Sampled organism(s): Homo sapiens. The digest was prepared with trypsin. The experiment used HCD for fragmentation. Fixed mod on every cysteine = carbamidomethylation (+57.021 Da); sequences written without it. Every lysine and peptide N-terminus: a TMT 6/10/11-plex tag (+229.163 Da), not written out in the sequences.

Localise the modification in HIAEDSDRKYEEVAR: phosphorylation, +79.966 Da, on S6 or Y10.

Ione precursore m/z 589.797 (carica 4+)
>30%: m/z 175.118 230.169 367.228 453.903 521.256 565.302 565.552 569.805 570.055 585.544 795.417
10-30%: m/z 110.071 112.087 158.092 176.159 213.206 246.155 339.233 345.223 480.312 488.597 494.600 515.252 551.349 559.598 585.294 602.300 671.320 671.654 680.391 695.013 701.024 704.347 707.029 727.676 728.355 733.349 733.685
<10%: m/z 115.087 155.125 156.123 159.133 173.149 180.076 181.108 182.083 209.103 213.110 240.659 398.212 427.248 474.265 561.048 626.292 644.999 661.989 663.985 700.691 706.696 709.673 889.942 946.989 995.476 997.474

The site that agrees with y(8)+++ at 453.903 and y(7)++ at 602.300 is Y10 and not S6. The answer is Y10, corresponding to HIAEDSDRKY(ph)EEVAR.

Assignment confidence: 0.95
Not ruled out: HIAEDS(ph)DRKYEEVAR - 0.05
Fragment matches, assuming the first: 521.256: y(10)+++ | 367.228: b(1) | 175.118: y(1) | 230.169: tag ion | 565.552: precursor-H3PO4++++ isotope | 795.417: b(5) | 453.903: y(8)+++ | 585.544: precursor-NH3++++ | 565.302: precursor-H3PO4++++ | 480.312: b(2) | 671.654: b(12)+++ isotope | 585.294: b(10)+++ | 680.391: b(4) | 559.598: y(11)+++ | 158.092: y(1)-NH3 | 551.349: b(3) | 345.223: y(3) | 671.320: b(12)+++ | 110.071: imm(H) | 246.155: y(2) | 339.233: a(1) | 112.087: imm(R-NH3) | 704.347: b(13)+++ | 602.300: y(7)++ | 474.265: y(4) | 663.985: y(14)+++ | 997.474: b(7) | 995.476: y(14)++ | 240.659: b(2)++ | 398.212: b(5)++ | 626.292: y(13)+++